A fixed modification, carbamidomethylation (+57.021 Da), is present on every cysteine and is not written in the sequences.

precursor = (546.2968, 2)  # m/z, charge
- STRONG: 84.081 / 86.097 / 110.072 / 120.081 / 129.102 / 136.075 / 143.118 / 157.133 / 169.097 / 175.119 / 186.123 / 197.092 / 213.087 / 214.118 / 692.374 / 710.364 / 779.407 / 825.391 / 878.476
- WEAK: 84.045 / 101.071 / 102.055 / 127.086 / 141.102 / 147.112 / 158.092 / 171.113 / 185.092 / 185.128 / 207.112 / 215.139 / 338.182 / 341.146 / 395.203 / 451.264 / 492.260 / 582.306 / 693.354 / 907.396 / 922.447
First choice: VNVSSIMSVR - 0.99
Modified residues: none
Formula: C45H82N14O15S
Backbone bonds with an ion: 5 of 9
Organism: Homo sapiens
Residues the ladder does not order: V1-N2, S5-I6, M7-V9
Fragment assignments: [(175.119, "y1"), (492.260, "y4"), (692.374, "y6"), (779.407, "y7"), (878.476, "y8"), (214.118, "b2"), (158.092, "y1-NH3"), (338.182, "y6-NH3++"), (197.092, "b2-NH3"), (186.123, "a2"), (86.097, "immonium L/I")]

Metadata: The sample is from Homo sapiens. Conditions of this sample: material: colon mucosa biopsy (sigmoid); clinical group: ulcerative colitis (non-inflamed tissue); method: nanoLC C18, Q Exactive Plus, positive DDA, label-free. Spectra were acquired by HCD fragmentation.